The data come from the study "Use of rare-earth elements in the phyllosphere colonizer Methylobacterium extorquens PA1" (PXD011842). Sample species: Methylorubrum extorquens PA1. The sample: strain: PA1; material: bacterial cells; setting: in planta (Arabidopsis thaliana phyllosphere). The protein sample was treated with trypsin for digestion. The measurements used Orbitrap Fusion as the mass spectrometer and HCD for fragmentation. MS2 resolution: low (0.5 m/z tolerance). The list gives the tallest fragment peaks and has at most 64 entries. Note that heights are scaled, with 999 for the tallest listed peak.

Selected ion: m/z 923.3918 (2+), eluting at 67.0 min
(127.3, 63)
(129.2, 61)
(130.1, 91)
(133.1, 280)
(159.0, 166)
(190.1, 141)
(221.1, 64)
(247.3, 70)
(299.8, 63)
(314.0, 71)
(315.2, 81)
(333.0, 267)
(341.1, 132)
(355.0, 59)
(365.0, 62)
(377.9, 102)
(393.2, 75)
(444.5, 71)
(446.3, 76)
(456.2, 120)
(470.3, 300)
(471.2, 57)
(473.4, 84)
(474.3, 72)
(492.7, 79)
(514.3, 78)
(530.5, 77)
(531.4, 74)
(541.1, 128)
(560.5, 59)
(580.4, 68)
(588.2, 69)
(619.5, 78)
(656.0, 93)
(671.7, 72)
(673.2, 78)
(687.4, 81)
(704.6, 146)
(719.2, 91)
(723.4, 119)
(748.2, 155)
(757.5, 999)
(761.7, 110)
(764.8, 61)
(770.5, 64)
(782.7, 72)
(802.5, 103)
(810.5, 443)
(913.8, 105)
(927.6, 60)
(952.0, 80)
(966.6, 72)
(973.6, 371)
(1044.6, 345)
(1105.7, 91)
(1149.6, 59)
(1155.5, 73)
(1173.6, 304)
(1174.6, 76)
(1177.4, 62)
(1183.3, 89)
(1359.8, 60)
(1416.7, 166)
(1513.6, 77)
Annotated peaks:
446.3,y4
560.5,y5 +N
723.4,y6 +Y
810.5,y7 +S
973.6,y8 +Y
1044.6,y9 +A
1173.6,y10 +E
1359.8,y11 +W
1416.7,y12 +G
1513.6,y13 +P
757.5,y13^2
333.0,b3 +DGC[Carbamidomethyl]
673.2,b6 +PGW
802.5,b7 +E
129.2,y1-H2O
130.1,y1-NH3
1155.5,y10-H2O
315.2,b3-H2O
1105.7,b10-H2O
159.0,imm. W
1174.6,y10 iso1
Candidate sequences:
1. DGC[Carbamidomethyl]PGWEAYSYNDAIK [99%]
Modified residues: carbamidomethylation on C3
Molecular formula: C81H112N20O28S
Theoretical neutral mass: 1844.7676 Da
Precursor error: +0.8 ppm
Cleavages seen: 10 of 15
Stretches of unproven order: D1-C3, D13-K16